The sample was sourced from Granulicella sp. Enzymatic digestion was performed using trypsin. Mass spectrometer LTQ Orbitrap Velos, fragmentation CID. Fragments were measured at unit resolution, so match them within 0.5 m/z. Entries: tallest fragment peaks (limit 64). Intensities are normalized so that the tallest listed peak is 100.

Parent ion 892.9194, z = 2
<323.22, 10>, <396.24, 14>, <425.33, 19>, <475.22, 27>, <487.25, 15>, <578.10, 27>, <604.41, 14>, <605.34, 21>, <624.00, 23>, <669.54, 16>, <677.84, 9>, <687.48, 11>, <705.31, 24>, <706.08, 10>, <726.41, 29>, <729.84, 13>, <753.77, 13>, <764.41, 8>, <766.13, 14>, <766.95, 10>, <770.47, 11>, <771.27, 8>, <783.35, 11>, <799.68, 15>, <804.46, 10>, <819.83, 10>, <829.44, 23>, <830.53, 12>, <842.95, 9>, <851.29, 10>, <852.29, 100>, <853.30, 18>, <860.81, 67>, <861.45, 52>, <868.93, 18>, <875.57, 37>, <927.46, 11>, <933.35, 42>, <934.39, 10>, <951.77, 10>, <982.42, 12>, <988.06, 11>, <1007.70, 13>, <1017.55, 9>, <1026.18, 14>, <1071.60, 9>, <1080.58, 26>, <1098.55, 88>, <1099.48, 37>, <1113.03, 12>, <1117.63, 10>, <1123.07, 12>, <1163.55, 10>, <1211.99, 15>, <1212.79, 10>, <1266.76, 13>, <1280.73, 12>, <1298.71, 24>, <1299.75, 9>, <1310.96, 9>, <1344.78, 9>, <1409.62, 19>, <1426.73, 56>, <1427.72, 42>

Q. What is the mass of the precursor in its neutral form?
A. Evaluating 2 × (m/z − 1.00728) gives 1783.824 Da.

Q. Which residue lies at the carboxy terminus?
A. R, that is, arginine.

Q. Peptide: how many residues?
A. 15 amino acid residues.

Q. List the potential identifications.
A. M(+15.99)PNQSLFVFTEGNER
Estimated probability: 0.99

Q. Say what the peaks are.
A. 475.22 [y4], 604.41 [y5], 705.31 [y6], 852.29 [y7], 1098.55 [y9], 1298.71 [y11], 1426.73 [y12], 487.25 [b4], 687.48 [b6], 933.35 [b8], 1080.58 [b9], 1163.55 [b10-H2O], 853.30 [y7 13C], 934.39 [b8 13C], 1099.48 [y9 13C], 1299.75 [y11 13C], 1427.72 [y12 13C]

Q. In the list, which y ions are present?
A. y4, y5, y6, y7, y9, y11 and y12.

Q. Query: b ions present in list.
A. b4, b6, b8 and b9.

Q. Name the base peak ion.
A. The peak at m/z 852.29 belongs to y7, i.e. the last 7 residues (FTEGNER), charge 1+.

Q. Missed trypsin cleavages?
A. Count: 0.